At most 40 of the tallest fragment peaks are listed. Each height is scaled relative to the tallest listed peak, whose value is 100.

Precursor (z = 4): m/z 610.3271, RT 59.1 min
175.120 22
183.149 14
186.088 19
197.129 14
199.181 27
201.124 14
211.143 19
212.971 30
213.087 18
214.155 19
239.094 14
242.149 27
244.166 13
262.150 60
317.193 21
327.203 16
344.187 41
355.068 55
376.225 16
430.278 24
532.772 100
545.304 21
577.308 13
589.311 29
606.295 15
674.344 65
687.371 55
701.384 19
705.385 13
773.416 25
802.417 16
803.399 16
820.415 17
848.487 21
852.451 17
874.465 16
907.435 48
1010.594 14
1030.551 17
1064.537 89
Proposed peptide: ANALHATNNLQIIPDFSLKDSR
Match probability: 90%
PTMs: none
Calculated mass: 2437.2714 Da
Species: Bos taurus
Annotation:
175.120 22 y1
183.149 14 IP-CO internal
186.088 19 b2
197.129 14 n/a
199.181 27 n/a
201.124 14 SL internal
211.143 19 IP internal
212.971 30 n/a
213.087 18 PD internal
214.155 19 LQ-CO internal
239.094 14 n/a
242.149 27 LQ internal
244.166 13 n/a
262.150 60 y2
317.193 21 n/a
327.203 16 n/a
344.187 41 y6-H2O(2+)
355.068 55 n/a
376.225 16 n/a
430.278 24 n/a
532.772 100 y9(2+)
545.304 21 n/a
577.308 13 n/a
589.311 29 y10(2+)
606.295 15 n/a
674.344 65 n/a
687.371 55 y6-H2O
701.384 19 y12-NH3(2+)
705.385 13 y6
773.416 25 n/a
802.417 16 n/a
803.399 16 n/a
820.415 17 n/a
848.487 21 n/a
852.451 17 y7
874.465 16 n/a
907.435 48 b9
1010.594 14 n/a
1030.551 17 n/a
1064.537 89 y9
Probably mixed in: GVGIISEGNETVEDIAAR, 3+, precursor 610.65. Ions: y3 317.193, b4 327.203, y4 430.278, y5 545.304, y6 674.344, y7 773.416, y8 874.465

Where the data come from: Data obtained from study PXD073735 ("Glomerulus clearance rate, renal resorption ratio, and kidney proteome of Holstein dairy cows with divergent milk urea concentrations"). Taxonomy: Bos taurus. Cleaved with trypsin. The mass spectrometer used for acquisition was Q Exactive HF.